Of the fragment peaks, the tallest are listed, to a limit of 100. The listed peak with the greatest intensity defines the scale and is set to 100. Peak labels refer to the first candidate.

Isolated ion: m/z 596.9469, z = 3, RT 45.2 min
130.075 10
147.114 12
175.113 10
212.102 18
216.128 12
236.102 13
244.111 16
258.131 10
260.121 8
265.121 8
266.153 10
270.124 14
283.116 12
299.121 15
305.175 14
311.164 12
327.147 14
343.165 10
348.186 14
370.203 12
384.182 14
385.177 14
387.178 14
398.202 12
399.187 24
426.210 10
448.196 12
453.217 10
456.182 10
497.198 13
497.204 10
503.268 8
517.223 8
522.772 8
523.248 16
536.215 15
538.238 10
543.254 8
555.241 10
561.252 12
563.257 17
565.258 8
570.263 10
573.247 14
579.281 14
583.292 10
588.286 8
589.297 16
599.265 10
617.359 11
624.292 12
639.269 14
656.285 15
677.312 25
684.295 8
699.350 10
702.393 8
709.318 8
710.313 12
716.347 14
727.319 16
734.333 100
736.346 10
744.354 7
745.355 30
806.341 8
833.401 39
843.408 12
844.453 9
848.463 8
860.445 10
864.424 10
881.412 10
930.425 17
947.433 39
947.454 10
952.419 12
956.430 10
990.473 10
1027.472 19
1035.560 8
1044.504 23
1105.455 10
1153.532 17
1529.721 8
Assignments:
y1 +K 147.114
y5 563.257
y6 +N 677.312
y7 +G 734.333
y8 +V 833.401
y9 +N 947.433
y10 +P 1044.504
b5 573.247
b9 956.430
y9-NH3 930.425
y10-NH3 1027.472
b5-H2O 555.241
b6-H2O 656.285
b7-H2O 727.319
int ETAP 399.187
Rank 1: QSEVETAPNVGNEESAK
Chance of being right: 99%
Formula: C72H117N21O32 | Calculated monoisotopic mass: 1787.8174 Da | Error: +0.8 ppm | Matched intensity: 33% | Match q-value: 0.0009 | Precursor neutral mass: 1787.819 Da | Residues whose order the peaks leave open: Q1-E5, T6-A7, E13-A16

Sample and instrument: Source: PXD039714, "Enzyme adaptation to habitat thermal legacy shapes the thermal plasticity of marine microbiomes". Recorded for this sample: organism: marine sediment microbial community; material: marine sediment proteome. The proteins underwent trypsin digestion. The measurements were made on TripleTOF 5600.